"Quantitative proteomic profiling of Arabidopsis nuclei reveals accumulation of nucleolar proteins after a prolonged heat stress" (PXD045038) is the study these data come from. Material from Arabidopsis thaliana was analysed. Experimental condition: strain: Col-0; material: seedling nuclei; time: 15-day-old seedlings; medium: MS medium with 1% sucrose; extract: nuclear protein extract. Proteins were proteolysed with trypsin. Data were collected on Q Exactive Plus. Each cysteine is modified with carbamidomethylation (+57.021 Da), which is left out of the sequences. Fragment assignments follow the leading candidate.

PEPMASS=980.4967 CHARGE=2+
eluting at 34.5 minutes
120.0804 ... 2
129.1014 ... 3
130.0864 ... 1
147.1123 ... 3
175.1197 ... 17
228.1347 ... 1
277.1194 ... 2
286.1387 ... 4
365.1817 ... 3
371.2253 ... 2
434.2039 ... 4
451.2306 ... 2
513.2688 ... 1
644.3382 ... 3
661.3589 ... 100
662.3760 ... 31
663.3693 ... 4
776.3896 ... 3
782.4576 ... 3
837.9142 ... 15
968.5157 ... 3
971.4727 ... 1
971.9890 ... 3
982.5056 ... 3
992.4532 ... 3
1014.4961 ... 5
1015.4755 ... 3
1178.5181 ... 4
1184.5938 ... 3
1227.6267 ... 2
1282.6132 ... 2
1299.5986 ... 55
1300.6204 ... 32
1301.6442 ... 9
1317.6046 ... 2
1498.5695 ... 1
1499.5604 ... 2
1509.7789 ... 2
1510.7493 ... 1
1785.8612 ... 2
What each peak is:
mz,ion
175.1197,y1
451.2306,y3
661.3589,y5
776.3896,y6
992.4532,y8
1178.5181,y10
837.9142,y14(2+)
286.1387,b3
513.2688,b5
782.4576,b7
968.5157,b9
1184.5938,b11
1299.5986,b12
1509.7789,b14
1785.8612,b16
434.2039,y3-NH3
644.3382,y5-NH3
1317.6046,y11-NH3
1282.6132,b12-NH3
971.4727,precursor-H2O(2+)
971.9890,precursor-NH3(2+)
228.1347,IN internal
277.1194,FE internal
120.0804,imm F
Peptide call: VADINLRGESEDPIFER
How sure: secure, 99%
Also possible: none in contention
Molecular formula: C84H134N24O30
Share of listed intensity explained: 69%
Cleavages seen: 8 of 16
Precursor neutral mass: 1958.979 Da
Stretches of unproven order: V1-D3, I4-N5, L6-R7, G8-E9, S10-E11, P13-I14, F15-E16